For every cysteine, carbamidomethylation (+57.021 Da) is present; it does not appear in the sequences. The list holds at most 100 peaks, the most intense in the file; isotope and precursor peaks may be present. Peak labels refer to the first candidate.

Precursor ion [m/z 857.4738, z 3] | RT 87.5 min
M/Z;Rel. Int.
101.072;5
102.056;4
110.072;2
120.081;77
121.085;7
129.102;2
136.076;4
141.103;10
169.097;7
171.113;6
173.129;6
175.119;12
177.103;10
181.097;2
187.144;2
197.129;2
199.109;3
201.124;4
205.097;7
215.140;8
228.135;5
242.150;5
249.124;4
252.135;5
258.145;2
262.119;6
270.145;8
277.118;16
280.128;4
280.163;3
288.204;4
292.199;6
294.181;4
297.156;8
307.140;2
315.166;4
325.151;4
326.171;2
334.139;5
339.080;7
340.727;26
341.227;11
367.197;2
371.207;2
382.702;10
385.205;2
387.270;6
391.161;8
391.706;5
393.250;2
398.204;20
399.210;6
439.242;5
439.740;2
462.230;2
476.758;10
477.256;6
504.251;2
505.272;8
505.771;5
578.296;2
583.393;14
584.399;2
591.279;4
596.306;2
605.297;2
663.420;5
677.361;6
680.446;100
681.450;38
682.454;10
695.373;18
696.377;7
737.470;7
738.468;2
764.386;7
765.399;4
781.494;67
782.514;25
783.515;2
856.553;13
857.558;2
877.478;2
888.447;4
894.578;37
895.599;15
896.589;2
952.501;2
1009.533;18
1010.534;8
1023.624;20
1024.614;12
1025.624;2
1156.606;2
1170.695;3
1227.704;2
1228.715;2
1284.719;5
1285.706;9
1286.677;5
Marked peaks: [(175.12, "y1"), (288.20, "y2"), (387.27, "y3"), (583.39, "y5"), (292.20, "y5²⁺"), (680.45, "y6"), (340.73, "y6²⁺"), (781.49, "y7"), (894.58, "y8"), (1023.62, "y9"), (1170.70, "y10"), (1227.70, "y11"), (1284.72, "y12"), (215.14, "b2"), (1285.71, "b12"), (663.42, "y6-NH3"), (197.13, "b2-H2O"), (578.30, "b11-NH3²⁺"), (765.40, "b15-NH3²⁺"), (187.14, "a2"), (171.11, "int LG"), (173.13, "int TV-CO"), (177.10, "int GF-CO"), (181.10, "int PT-H2O"), (199.11, "int PT"), (201.12, "int TV"), (205.10, "int GF"), (228.14, "int VQ"), (249.12, "int FE-CO"), (258.15, "int SLG"), (262.12, "int GGF"), (277.12, "int FE"), (294.18, "int PPV"), (297.16, "int SVQ-H2O"), (315.17, "int SVQ"), (334.14, "int GFE"), (391.16, "int GGFE"), (393.25, "int PPVV"), (101.07, "Imm-Q"), (102.06, "Imm-E"), (120.08, "Imm-F"), (121.09, "Imm-F 13C"), (341.23, "y6²⁺ 13C"), (584.40, "y5 13C"), (681.45, "y6 13C"), (682.45, "y6 13C2"), (1228.72, "y11 13C")]
ID: TLKMSVQPTVSLGGFEITPPVVLR via the M+1 peak, 0.50 / TLKMSVQ(+0.98)PTVSLGGFEITPPVVLR, 0.35
Organism: Homo sapiens; Neutral mass: 2569.400 Da (M+1 peak)

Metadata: The sample was obtained from Homo sapiens. Recorded for this sample: material: colon tissue; method: LC-MS/MS, Q Exactive HF. The method of fragmentation was HCD.